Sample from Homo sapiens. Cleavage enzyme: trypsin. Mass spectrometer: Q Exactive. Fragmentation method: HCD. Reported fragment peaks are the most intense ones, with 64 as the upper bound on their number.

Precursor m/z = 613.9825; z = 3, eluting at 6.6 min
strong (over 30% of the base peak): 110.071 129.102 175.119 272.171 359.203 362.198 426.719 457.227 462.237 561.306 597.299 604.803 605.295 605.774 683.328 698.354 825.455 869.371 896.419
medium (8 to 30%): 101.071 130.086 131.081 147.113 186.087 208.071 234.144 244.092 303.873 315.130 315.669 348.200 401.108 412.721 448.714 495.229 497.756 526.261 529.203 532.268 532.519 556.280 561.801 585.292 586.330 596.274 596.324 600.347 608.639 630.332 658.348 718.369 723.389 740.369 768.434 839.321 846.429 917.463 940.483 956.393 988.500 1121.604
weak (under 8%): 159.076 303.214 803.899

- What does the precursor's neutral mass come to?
  That works out to 1838.926 Da: (m/z − 1.00728) × 3.

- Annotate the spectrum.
  * 129.102 = y1-H2O
* 110.071 = H immonium
* 426.719 = b7 2+
* 462.237 = b8 2+
* 683.328 = b12 2+
* 497.756 = b9 2+
* 101.071 = Q immonium
* 988.500 = y9
* 147.113 = y1
* 234.144 = y2
* 917.463 = y8
* 586.330 = b5
* 723.389 = b6
* 718.369 = y6
* 846.429 = y7
* 130.086 = y1-NH3
* 803.899 = b14 2+

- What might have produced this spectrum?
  {"KRTAEHEAAQQDLQSK": "confident"}